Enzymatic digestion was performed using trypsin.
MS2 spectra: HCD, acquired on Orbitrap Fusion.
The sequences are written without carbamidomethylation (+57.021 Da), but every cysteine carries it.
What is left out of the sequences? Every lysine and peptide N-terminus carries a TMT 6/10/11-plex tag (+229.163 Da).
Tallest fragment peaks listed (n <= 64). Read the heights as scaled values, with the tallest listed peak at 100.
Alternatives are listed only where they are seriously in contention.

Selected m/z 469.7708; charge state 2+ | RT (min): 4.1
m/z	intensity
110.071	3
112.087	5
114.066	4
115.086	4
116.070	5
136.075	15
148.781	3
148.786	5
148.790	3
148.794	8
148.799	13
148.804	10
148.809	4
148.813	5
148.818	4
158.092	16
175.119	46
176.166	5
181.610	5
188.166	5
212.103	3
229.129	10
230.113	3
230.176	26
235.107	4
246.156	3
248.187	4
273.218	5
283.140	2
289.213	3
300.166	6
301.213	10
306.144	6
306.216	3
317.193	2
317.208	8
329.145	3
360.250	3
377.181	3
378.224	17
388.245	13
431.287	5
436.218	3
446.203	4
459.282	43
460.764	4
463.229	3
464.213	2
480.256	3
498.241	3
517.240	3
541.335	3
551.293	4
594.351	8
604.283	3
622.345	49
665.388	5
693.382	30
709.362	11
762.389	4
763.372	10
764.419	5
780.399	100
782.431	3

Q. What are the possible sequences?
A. {"SAAYAAR": "high"}

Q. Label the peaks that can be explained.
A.
- y1, 175.119
- y2, 246.156
- y3, 317.193
- y4, 480.256
- y5, 551.293
- b1, 317.208
- b2, 388.245
- b3, 459.282
- b4, 622.345
- b5, 693.382
- b6, 764.419
- y1-NH3, 158.092
- y2-NH3, 229.129
- y3-NH3, 300.166
- y4-NH3, 463.229
- a1, 289.213
- a2, 360.250
- a3, 431.287
- a4, 594.351
- a5, 665.388
- parent-H2O 2+, 460.764
- int AY, 235.107
- int AAY, 306.144
- int AAYA, 377.181
- Imm-R-NH3, 112.087
- Imm-Y, 136.075

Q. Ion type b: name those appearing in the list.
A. b1, b2, b3, b4, b5 and b6.

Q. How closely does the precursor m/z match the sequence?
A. theoretical_mz=469.7665; error=+9.2 ppm.